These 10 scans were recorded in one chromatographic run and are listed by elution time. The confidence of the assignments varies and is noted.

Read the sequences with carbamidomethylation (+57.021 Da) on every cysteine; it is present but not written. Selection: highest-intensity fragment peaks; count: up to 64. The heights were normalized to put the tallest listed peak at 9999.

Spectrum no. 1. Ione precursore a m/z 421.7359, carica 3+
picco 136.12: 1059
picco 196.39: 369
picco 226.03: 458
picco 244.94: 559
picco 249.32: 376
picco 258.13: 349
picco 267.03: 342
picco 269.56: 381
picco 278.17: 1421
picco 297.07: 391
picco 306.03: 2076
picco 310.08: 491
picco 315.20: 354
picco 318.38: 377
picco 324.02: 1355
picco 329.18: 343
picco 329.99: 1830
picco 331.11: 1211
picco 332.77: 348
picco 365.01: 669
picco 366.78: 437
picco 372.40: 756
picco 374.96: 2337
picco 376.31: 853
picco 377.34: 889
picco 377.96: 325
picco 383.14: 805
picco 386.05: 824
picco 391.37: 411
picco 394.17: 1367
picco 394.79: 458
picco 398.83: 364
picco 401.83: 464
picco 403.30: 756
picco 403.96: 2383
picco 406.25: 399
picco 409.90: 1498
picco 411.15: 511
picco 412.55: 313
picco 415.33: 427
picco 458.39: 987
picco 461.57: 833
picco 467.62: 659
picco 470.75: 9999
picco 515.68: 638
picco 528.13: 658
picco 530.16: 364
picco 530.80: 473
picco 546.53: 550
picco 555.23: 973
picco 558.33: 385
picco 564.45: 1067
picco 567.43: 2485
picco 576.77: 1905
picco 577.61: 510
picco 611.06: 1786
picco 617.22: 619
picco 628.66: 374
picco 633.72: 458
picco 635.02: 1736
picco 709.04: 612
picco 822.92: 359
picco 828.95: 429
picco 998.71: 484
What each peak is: no ion series assigned
Top hit: no peptide assigned

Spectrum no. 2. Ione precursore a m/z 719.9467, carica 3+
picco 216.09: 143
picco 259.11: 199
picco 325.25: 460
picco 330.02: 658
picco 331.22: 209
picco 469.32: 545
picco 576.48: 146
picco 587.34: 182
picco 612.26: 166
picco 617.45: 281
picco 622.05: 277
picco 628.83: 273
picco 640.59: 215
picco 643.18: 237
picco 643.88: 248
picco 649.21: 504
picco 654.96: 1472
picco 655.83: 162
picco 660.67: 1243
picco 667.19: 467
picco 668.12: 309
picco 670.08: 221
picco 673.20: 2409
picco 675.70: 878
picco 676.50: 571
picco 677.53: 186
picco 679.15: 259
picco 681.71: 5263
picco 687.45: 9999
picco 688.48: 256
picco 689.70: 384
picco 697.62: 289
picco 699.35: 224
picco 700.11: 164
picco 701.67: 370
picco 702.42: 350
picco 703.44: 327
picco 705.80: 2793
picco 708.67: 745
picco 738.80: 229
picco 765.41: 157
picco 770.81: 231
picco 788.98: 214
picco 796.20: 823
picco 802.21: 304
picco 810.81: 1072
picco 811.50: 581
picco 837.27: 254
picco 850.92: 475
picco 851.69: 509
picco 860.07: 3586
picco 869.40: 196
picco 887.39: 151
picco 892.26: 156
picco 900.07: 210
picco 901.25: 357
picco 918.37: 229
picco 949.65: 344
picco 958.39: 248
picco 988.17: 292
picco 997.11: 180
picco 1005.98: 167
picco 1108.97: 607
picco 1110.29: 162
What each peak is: no ion series assigned
Top hit: unidentified

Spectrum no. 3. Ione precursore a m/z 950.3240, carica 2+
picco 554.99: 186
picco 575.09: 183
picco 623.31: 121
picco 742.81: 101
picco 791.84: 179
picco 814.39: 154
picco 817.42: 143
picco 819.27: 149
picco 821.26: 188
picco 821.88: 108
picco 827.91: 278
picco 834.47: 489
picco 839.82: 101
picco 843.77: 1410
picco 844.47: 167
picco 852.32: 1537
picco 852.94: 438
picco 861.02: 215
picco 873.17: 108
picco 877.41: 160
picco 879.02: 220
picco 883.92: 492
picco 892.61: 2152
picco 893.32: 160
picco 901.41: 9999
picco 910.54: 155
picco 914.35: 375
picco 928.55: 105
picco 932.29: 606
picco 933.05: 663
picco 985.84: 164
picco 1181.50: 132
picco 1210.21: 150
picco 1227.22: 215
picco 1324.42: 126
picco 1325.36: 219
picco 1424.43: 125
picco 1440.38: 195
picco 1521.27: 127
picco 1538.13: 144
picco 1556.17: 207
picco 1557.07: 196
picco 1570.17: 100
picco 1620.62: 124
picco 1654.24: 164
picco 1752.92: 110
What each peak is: no ion series assigned
Top hit: unknown

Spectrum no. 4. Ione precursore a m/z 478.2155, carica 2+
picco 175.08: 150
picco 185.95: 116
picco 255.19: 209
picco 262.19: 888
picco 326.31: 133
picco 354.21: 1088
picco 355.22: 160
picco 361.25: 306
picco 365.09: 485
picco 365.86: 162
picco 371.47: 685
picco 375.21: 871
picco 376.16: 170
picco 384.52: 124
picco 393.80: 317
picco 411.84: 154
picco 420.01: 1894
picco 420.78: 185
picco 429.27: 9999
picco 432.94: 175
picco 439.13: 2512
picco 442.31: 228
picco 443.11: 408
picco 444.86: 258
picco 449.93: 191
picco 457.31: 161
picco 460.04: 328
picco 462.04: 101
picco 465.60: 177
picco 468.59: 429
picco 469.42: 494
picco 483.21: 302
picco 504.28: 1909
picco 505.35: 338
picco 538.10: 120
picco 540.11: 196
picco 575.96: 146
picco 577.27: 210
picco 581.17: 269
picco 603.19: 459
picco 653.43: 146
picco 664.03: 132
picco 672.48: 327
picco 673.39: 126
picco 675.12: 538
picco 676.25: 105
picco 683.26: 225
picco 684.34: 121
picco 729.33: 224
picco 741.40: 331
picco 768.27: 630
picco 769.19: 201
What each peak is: 375.21: y3 +SLR | 504.28: y4 +E | 603.19: y5 +V | 581.17: b6 | 672.48: y6-H3PO4 | 729.33: y7-H3PO4 | 393.80: y8-H3PO4²⁺ | 255.19: b4-H3PO4 | 354.21: b5-H3PO4 | 483.21: b6-H3PO4 | 683.26: b8-H3PO4 | 429.27: prec-H3PO4²⁺ | 355.22: b5-H3PO4+i | 376.16: y3+i | 505.35: y4+i | 673.39: y6-H3PO4+i | 684.34: b8-H3PO4+i
Top hit: AGGS[+79.9663]VESLR
Conf.: 0.95
PTMs: phosphorylation on S4 | Monoisotopic mass: 954.4172 Da | Bond coverage: 3 of 8 | Organism: Mus musculus

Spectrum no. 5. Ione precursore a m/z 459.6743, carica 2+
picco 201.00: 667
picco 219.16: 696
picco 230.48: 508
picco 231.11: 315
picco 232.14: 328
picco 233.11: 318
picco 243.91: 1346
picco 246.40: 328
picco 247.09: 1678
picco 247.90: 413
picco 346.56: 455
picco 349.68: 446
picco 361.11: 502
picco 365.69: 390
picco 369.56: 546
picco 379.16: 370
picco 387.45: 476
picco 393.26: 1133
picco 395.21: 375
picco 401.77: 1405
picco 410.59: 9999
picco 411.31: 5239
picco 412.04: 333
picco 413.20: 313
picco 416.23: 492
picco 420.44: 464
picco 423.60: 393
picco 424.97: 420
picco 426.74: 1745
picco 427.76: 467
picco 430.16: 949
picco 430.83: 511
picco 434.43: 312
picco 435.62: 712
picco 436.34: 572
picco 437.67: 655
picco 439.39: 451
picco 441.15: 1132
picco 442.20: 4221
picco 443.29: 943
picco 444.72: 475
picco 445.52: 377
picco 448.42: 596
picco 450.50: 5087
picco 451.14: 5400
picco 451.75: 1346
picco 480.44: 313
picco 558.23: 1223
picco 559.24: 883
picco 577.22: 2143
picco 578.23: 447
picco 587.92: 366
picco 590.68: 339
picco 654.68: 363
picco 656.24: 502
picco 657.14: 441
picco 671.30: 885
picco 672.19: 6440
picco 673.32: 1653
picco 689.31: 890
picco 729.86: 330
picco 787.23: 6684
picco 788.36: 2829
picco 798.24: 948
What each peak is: 243.91: y2 +PK | 558.23: y4 +FS[+79.9663] | 672.19: y5 +N | 787.23: y6 +D | 247.09: b2 +MD | 361.11: b3 +N | 393.26: y3-H2O | 689.31: y6-H3PO4 | 577.22: b5-H3PO4 | 219.16: a2 | 410.59: prec-H3PO4²⁺ | 450.50: prec-H2O²⁺ | 578.23: b5-H3PO4+i | 673.32: y5+i | 788.36: y6+i
Top hit: MDNFS[+79.9663]PK
Conf.: 0.70

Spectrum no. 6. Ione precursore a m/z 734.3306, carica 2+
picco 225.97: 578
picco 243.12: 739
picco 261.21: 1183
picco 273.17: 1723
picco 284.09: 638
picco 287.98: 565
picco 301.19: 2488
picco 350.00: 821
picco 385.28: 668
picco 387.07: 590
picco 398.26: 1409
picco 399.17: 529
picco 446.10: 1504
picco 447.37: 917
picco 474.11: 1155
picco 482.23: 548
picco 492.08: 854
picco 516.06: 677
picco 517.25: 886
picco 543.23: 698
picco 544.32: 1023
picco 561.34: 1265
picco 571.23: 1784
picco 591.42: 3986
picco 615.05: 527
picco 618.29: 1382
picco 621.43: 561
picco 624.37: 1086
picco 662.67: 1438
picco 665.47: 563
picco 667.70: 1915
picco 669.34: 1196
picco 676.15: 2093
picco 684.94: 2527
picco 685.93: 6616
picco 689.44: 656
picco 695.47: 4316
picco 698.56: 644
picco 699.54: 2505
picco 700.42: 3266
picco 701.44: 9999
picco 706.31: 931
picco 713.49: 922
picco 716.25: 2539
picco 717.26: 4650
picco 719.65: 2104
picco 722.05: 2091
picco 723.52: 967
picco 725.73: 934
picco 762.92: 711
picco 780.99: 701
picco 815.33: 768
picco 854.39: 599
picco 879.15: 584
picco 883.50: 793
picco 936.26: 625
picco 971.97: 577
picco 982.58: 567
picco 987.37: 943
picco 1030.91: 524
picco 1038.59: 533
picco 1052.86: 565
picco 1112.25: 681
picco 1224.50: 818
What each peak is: 544.32: y5 | 716.25: y7 +TA | 482.23: y9²⁺ +CS | 665.47: b5 | 1038.59: b9
Top hit: PLT[+79.9663]ICSTANGPEK
Conf.: 0.20
Other possibilities: Y[+79.9663]GDM[+15.9949]RKEIGFR (confidence 0.10)
The fragments do not clearly separate these candidates.

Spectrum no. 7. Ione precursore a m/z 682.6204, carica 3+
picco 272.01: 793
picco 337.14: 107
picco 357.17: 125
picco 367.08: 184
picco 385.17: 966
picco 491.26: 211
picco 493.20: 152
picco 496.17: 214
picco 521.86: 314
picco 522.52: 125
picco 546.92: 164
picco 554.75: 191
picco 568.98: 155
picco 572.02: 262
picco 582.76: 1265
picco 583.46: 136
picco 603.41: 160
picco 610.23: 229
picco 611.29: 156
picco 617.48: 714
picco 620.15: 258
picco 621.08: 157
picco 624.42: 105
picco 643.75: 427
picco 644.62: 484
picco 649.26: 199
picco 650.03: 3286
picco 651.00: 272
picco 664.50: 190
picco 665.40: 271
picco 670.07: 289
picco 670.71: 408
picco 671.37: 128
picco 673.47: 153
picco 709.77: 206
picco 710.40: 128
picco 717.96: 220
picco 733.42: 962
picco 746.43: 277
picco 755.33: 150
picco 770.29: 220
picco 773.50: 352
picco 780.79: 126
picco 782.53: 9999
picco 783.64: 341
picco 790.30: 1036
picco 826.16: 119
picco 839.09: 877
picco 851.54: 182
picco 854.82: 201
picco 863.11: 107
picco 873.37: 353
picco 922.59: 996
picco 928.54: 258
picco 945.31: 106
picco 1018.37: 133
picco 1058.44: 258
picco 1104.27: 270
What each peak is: 496.17: y4 | 491.26: y8²⁺ | 782.53: y13²⁺ | 922.59: y15²⁺ +S[+79.9663]L | 770.29: y7-H3PO4 | 733.42: y13-H3PO4²⁺ | 773.50: y13-H2O²⁺ | 873.37: y15-H3PO4²⁺ | 582.76: y15-H3PO4³⁺ | 385.17: b4-H3PO4 | 610.23: b6-H3PO4 | 790.30: b7-NH3 or y14-H3PO4²⁺ | 839.09: y14²⁺ or b15-H3PO4²⁺ | 650.03: prec-H3PO4³⁺
Top hit: SDS[+79.9663]LPQVEELEKDGS[+79.9663]PR
Conf.: 0.85
Other possibilities: S[+79.9663]DSLPQVEELEKDGS[+79.9663]PR (confidence 0.15)
Localization is not certain.
PTMs: phosphorylation on S3 and phosphorylation on S15 | Monoisotopic mass: 2044.8392 Da | Bond coverage: 4 of 16 | Organism: Mus musculus

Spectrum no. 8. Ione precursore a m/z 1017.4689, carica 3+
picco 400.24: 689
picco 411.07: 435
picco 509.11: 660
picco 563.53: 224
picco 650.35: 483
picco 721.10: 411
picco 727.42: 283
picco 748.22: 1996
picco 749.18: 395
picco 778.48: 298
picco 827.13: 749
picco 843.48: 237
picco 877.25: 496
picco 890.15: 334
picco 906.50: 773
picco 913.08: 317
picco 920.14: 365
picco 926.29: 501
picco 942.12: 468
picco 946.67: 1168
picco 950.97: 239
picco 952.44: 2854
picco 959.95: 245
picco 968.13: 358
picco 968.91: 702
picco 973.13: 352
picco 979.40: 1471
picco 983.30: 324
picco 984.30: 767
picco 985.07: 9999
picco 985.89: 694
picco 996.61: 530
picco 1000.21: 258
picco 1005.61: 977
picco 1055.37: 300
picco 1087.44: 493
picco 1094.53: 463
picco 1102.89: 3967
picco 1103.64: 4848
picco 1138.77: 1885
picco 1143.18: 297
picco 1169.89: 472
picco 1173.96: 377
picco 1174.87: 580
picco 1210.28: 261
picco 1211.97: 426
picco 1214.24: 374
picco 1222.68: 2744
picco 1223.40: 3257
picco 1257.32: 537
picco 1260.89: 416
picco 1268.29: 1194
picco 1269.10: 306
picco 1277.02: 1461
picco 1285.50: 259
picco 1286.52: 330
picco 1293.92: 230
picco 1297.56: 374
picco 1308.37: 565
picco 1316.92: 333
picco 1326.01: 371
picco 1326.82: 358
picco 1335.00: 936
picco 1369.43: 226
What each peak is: no ion series assigned
Top hit: no reliable match

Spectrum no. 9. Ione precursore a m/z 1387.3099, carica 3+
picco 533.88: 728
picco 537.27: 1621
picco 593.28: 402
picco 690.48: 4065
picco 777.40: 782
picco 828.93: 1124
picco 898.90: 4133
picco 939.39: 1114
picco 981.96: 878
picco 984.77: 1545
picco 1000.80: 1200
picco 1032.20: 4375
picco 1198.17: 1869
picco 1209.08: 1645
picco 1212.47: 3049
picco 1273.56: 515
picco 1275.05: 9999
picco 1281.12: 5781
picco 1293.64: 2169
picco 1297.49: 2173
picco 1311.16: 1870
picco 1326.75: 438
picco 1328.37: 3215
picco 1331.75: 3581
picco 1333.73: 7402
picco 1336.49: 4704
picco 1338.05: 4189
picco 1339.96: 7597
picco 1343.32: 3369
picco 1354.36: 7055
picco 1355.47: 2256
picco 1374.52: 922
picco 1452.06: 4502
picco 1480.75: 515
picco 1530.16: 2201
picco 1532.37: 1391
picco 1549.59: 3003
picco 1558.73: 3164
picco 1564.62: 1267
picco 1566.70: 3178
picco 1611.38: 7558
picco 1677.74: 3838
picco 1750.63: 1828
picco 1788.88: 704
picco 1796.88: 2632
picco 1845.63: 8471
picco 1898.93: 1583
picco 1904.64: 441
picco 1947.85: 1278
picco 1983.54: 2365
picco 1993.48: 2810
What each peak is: 593.28: y5 | 690.48: y6 +P | 1796.88: y16 | 898.90: y16²⁺ | 1209.08: y22²⁺ | 1611.38: y28²⁺ | 1845.63: y33²⁺ | 939.39: b10 | 1293.64: b13 +PQE | 1452.06: b27²⁺ | 1993.48: b37²⁺ | 981.96: y18-H3PO4²⁺
Top hit: TEAPAPASTIPQES[+79.9663]WPGPTTPS[+79.9663]PTSRPPWAVDPAFAER
Conf.: 0.20
Other possibilities: TEAPAPASTIPQESWPGPTT[+79.9663]PS[+79.9663]PTSRPPWAVDPAFAER (confidence 0.15); TEAPAPASTIPQESWPGPT[+79.9663]TPS[+79.9663]PTSRPPWAVDPAFAER (confidence 0.10); TEAPAPASTIPQES[+79.9663]WPGPTT[+79.9663]PSPTSRPPWAVDPAFAER (confidence 0.10)
Localization is not certain.

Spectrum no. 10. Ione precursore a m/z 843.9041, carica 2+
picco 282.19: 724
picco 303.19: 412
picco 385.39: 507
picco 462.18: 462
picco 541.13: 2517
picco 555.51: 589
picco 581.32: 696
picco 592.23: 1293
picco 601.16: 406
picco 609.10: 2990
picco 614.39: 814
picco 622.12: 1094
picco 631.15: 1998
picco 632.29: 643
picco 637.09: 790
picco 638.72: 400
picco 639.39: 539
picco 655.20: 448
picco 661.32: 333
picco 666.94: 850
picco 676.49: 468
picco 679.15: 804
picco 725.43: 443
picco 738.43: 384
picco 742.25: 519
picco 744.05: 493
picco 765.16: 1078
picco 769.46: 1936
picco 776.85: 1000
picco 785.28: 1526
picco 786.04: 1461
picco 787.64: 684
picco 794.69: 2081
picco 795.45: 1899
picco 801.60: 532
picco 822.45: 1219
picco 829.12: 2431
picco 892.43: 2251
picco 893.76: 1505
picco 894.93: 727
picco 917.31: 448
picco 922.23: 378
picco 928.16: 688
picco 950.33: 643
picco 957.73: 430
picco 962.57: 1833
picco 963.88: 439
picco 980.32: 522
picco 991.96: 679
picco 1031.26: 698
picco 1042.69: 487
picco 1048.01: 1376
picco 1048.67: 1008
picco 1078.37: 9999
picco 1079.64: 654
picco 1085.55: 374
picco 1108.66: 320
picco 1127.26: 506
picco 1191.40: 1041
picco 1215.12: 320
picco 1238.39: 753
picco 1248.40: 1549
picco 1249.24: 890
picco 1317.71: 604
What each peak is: 738.43: y6 | 1078.37: y9 +PWG | 1191.40: y10 +L | 1248.40: y11 +G | 609.10: b5 | 892.43: b7 +PW | 541.13: y5-H3PO4 | 622.12: y5-NH3 | 980.32: y9-H3PO4 | 592.23: b5-NH3 | 1031.26: b9-NH3 | 1317.71: b12-H3PO4 | 581.32: a5 | 794.69: prec-H3PO4²⁺ | 1249.24: y11+i
Top hit: FYQGLPWGVSS[+79.9663]LPR
Conf.: 0.60
Other possibilities: FYQGLPWGVS[+79.9663]SLPR (confidence 0.35)
Localization is not certain.
Organism: Mus musculus

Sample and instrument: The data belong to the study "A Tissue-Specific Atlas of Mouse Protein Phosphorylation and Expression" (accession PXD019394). Taxon: Mus musculus. Sample conditions: run type: fraction series; material: testis; extract: phosphopeptides, SCX-IMAC enrichment; fraction: 4. Proteins were digested with trypsin. Fragment spectra were generated by CID and measured on LTQ Orbitrap. MS2 resolution: low (0.5 m/z tolerance).